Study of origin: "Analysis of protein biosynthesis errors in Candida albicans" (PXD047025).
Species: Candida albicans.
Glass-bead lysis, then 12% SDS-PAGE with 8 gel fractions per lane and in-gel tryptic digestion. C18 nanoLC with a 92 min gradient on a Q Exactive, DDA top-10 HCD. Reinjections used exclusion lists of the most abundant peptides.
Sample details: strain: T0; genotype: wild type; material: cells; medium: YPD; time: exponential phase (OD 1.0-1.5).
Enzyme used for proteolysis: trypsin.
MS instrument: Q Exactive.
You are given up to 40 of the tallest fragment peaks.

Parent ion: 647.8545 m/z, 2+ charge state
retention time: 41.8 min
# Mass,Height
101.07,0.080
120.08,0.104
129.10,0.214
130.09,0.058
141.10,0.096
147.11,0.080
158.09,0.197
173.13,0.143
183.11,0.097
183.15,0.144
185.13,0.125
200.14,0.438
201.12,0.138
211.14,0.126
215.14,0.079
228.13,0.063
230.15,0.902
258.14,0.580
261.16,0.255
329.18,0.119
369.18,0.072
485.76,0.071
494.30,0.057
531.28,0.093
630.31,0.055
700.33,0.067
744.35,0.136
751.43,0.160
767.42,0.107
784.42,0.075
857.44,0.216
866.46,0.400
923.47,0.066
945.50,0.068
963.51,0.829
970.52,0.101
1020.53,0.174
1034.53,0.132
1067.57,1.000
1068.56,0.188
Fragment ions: y4 = 630.31, y5 +N = 744.35, y6 +L = 857.44, y7 +L = 970.52, y7++ = 485.76, y8 +P = 1067.57, b2 +NL = 228.13, y1-NH3 = 158.09, a2 = 200.14, immonium F = 120.08
Putative IDs:
- NLPLLNNH(+57.02)FR 0.70
Neutral mass: 1293.694 Da